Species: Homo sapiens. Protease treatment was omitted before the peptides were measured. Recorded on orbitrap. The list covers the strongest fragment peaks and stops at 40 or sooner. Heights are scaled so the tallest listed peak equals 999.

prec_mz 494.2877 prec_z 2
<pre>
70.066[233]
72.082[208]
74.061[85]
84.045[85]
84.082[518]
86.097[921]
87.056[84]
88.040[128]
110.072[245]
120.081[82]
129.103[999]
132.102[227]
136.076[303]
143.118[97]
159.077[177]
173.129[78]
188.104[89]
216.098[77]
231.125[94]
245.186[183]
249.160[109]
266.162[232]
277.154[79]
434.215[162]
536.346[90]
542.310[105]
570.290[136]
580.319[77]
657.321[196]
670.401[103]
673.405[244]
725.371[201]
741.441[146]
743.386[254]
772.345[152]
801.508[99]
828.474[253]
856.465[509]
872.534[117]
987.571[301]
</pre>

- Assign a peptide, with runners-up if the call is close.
  DAKHKYLI
Match confidence: firm, 99%

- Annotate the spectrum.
  imm. K-NH3 at 84.082 | imm. L/I at 86.097 | a1 at 88.040 | imm. H at 110.072 | y1 at 132.102 | imm. Y at 136.076 | a2 at 159.077 | y2 at 245.186 | int YL-CO at 249.160 | int KH at 266.162 | int YL at 277.154 | b4-H2O at 434.215 | y4 at 536.346 | int HKYL at 542.310 | b5 at 580.319 | y5 at 673.405 | b6-H2O at 725.371 | b6 at 743.386 | y6 at 801.508 | a7 at 828.474 | b7 at 856.465 | y7 at 872.534 | parent at 987.571

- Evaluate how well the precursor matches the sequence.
  Theoretical m/z = 494.2847, thus error = +6.0 ppm.